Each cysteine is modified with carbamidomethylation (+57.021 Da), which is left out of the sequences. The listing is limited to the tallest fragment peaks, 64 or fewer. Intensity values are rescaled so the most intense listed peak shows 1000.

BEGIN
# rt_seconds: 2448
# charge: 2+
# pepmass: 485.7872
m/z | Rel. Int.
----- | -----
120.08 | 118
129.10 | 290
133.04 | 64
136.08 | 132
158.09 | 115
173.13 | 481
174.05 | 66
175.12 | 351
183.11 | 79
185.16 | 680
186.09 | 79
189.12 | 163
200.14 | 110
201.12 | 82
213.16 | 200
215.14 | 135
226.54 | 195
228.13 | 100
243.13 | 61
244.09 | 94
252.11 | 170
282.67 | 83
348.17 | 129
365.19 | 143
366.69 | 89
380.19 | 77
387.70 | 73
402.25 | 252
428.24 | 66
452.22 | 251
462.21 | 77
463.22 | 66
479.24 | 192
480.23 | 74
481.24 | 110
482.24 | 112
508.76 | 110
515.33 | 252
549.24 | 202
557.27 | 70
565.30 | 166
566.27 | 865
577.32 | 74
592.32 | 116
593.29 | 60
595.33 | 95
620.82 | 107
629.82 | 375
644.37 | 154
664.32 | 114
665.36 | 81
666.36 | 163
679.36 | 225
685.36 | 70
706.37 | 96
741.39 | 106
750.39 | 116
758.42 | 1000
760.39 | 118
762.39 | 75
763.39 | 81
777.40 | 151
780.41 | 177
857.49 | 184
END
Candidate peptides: {"IVNEIGGIR": 0.99}
Formula: C42H75N13O13
Calculated monoisotopic mass: 969.5607 Da
Precursor error: -0.9 ppm
Explained intensity: 32%
Cleavages seen: 6 of 8
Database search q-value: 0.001
Explained peaks:
175.12 y1
402.25 y4
515.33 y5
644.37 y6
758.42 y7
857.49 y8
213.16 b2
158.09 y1-NH3
741.39 y7-NH3
665.36 b7-H2O
185.16 a2
228.13 IGG internal

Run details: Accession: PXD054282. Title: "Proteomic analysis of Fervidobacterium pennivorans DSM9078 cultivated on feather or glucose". The sample derives from Fervidobacterium pennivorans DSM 9078. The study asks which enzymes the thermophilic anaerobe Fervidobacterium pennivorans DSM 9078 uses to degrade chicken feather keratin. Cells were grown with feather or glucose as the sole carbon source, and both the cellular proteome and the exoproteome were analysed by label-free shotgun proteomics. Sample details: strain: DSM 9078; genome: CP003260. The sample was digested using trypsin. Data acquired on Orbitrap Exploris 480.